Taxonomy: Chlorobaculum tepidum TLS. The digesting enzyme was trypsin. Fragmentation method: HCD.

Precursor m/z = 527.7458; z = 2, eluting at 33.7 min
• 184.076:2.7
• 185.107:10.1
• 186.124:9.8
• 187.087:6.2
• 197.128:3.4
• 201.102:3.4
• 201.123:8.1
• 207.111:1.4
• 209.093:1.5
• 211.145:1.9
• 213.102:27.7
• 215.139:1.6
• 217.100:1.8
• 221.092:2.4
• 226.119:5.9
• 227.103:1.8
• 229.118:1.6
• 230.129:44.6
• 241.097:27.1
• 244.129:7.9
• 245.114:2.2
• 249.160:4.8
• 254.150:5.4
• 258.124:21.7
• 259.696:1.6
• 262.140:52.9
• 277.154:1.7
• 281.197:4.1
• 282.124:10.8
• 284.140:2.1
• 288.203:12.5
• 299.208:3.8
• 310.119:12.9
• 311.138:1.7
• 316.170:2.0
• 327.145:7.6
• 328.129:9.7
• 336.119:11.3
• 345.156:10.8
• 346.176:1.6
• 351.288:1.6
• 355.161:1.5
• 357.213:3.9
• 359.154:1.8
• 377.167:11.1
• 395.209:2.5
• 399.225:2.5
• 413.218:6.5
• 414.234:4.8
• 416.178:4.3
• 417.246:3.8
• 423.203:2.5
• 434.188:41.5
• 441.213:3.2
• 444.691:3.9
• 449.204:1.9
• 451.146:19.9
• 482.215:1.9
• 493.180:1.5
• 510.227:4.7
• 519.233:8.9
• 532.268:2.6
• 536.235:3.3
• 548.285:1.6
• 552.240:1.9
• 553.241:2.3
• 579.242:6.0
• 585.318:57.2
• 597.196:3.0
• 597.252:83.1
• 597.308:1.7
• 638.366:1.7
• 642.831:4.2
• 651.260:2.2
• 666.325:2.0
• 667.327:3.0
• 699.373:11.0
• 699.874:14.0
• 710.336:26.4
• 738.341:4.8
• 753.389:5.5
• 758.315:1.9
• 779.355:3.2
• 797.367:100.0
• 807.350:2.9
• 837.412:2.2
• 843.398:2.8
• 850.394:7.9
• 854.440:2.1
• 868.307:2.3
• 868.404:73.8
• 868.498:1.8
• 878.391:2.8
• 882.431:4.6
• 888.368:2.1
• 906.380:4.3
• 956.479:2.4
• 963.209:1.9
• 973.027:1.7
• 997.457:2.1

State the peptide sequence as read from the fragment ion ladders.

With m/z 527.7458 and charge 2+, the precursor has a neutral mass of 1053.477 Da.

Beginning at water plus a proton (19.018), read the y ions from the C-terminus:
y2 262.140: +243.122 = maybe D + K, or R + S; order not shown
y3 377.167: +115.027 = D
y4 434.188: +57.021 = G
y5 597.252: +163.064 = Y
y6 710.336: +113.084 = L/I
y7 797.367: +87.031 = S
y8 868.404: +71.037 = A
The gap from the last y ion to the whole peptide (MH+) is 186.08, which corresponds to W

Stepping through the b ions from the N-terminus, beginning from a proton (1.007):
b2 258.124: +257.117 = maybe A + W, or E + Q; order not shown
b3 345.156: +87.032 = S

Together the steps give WASLYGD[243.122 Da], with each open stretch written as its mass. Mass does not tell L from I, so L stands for either.

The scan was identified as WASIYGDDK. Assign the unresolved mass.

Gap 243.122 -> DK (243.122)
Its calculated mass is 1053.477 Da, and the precursor gives 1053.477.

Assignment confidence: 99%
Fragment ions: 262.140 is y2; 377.167 is y3; 434.188 is y4; 597.252 is y5; 710.336 is y6; 797.367 is y7; 868.404 is y8; 258.124 is b2; 345.156 is b3; 244.129 is y2-18; 245.114 is y2-17; 359.154 is y3-18; 416.178 is y4-18; 579.242 is y5-18; 779.355 is y7-18; 850.394 is y8-18; 327.145 is b3-18; 230.129 is a2; 519.233 is prec-17^2; 201.123 is internal SI; 221.092 is internal YG; 249.160 is internal IY-28; 277.154 is internal IY; 336.119 is internal YGD; 449.204 is internal IYGD; 451.146 is internal YGDD